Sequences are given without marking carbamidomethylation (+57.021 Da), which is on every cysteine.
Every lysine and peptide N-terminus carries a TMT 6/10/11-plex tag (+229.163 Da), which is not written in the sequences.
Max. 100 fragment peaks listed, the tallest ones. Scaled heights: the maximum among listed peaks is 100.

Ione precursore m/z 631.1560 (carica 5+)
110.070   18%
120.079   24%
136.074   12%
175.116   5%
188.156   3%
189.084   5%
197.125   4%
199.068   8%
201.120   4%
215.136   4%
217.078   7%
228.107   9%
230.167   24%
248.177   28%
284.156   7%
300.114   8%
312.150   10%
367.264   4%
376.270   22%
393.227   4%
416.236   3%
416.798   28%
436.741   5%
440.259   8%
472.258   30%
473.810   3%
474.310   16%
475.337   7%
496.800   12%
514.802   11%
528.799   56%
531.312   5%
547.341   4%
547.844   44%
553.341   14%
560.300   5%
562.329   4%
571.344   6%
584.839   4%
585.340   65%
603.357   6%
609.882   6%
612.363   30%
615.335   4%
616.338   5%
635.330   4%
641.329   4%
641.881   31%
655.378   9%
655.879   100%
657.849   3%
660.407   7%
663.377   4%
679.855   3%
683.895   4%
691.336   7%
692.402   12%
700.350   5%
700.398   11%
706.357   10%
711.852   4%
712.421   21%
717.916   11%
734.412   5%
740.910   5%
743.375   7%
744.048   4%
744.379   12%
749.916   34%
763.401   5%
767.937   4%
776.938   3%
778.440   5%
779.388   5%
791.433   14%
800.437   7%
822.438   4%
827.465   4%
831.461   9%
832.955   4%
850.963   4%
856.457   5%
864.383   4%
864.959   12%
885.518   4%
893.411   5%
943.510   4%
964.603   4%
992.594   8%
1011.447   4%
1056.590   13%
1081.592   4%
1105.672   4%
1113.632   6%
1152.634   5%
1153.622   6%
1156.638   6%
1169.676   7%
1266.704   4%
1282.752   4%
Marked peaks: 655.88 [y_7++], 585.34 [b_8++], 528.80 [b_7++], 547.84 [y_5++], 749.92 [b_11++], 641.88 [b_9++], 472.26 [b_6++], 612.36 [y_6++], 416.80 [y_3++], 230.17 [cleaved tag], 120.08 [imm. F], 376.27 [y_1], 712.42 [y_8++], 474.31 [y_4++], 791.43 [b_12-H2O++], 1056.59 [b_7], 864.96 [b_13++], 692.40 [b_10++], 199.07 [internal TD-H2O], 992.59 [b_7-CH4SO], 1169.68 [b_8], 800.44 [b_12++], 217.08 [internal TD], 603.36 [y_6-H2O++], 189.08 [internal TD-CO], 740.91 [b_11-H2O++], 436.74 [b_5++], 943.51 [b_6], 1105.67 [b_8-CH4SO], 767.94 [y_9-H2O++], 827.47 [y_10++], 215.14 [internal IT], 683.90 [b_10-NH3++], 197.13 [internal IT-H2O], 1282.75 [b_9], 201.12 [internal IS], 367.26 [y_2++], 776.94 [y_9++]
Best match: RM(ox)EPIAIIITDTEISEFDVKK
P(correct): 0.99
Modifications: oxidation on M2; Theoretical neutral mass: 3150.7819 Da; Intensity explained: 62%; Bond coverage: 16 of 20; Protein match: A-kinase anchor protein 5 (Akap5, D3YVF0); Species: Mus musculus; Neutral mass: 3150.744 Da; Stretches of unproven order: R1-I5

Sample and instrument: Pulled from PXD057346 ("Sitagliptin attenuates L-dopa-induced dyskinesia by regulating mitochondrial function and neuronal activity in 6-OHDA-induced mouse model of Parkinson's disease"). The sample under study is from Mus musculus. Conditions of this sample: run type: fraction series; material: striatum; mixed conditions: vehicle + L-dopa and sitagliptin + L-dopa; fraction: fraction 07. enzyme=trypsin. Recorded with HCD fragmentation (instrument: Orbitrap Exploris 240).